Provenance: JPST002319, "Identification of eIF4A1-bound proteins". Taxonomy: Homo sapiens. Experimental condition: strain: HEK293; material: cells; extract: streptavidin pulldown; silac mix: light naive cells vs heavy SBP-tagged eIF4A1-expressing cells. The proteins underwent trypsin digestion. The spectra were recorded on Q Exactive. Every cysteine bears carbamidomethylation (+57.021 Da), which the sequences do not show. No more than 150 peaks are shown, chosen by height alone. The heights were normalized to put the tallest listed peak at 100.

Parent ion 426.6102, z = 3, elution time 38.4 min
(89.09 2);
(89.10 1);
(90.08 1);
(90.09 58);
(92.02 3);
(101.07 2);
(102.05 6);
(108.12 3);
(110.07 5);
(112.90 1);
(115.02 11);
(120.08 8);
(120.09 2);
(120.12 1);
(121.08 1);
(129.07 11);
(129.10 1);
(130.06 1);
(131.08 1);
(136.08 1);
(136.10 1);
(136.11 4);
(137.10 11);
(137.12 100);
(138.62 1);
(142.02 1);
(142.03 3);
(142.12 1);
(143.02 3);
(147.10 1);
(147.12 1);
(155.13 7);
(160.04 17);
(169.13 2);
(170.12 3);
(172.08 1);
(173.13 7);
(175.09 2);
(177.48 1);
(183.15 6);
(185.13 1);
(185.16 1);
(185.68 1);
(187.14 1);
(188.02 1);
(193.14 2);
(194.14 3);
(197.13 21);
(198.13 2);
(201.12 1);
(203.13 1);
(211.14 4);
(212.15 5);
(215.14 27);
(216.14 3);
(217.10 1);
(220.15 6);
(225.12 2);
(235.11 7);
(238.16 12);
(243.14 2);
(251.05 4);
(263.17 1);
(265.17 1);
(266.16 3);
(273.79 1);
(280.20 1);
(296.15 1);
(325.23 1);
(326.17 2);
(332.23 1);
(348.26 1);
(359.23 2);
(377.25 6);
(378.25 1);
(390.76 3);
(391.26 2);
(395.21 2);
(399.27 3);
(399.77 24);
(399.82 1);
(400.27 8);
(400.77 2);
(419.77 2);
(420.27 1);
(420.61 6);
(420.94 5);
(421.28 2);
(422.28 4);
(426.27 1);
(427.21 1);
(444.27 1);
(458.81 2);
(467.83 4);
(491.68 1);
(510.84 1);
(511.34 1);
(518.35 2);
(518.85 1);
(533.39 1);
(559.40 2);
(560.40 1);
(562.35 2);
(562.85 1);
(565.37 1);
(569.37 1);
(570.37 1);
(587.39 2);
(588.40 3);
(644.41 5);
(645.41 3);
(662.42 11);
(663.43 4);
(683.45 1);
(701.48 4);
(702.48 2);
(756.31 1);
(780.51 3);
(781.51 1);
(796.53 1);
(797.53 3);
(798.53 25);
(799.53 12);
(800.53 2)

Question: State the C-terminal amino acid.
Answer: Residue: lysine (K).

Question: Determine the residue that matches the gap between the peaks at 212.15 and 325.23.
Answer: gap=113.08; residue=leucine or isoleucine (L/I); residue mass=113.08

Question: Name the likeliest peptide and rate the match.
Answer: EITK[+8.0142]PLR[+10.0083]PLGK[+8.0142] (high, 99%)

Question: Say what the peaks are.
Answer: 137.12 [y1-18], 215.14 [a2], 798.53 [y7], 399.77 [y7^2], 799.53 [y7 M+1], 400.27 [y7^2 M+1], 155.13 [y1], 377.25 [int(PLR[+10.0083])], 102.05 [a1], 420.61 [parent-18^3], 212.15 [y2], 420.94 [parent-18^3 M+1], 644.41 [int(PLR[+10.0083]PLG)], 422.28 [y4], 701.48 [y6], 467.83 [y8^2], 194.14 [y2-18], 588.40 [y5], 216.14 [a2 M+1], 645.41 [int(PLR[+10.0083]PLG) M+1], 225.12 [b2-18], 419.77 [b7-18^2], 587.39 [int(PLR[+10.0083]PL)], 400.77 [y7^2 M+2], 562.35 [b10^2], 518.35 [y9^2], 421.28 [parent-18^3 M+2], 800.53 [y7 M+2], 326.17 [b3-18], 243.14 [b2], 702.48 [y6 M+1], 518.85 [y9^2 M+1], 378.25 [int(PLR[+10.0083]) M+1], 325.23 [y3], 420.27 [b7-18^2 M+1], 562.85 [b10^2 M+1]

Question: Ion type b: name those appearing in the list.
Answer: b2 and b10.

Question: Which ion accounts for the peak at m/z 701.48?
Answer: The m/z 701.48 peak is y6, meaning the last 6 residues (LRPLGK), charge 1+.

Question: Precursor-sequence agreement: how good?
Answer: Taking 426.6099 as the calculated m/z, the error equals +0.8 ppm.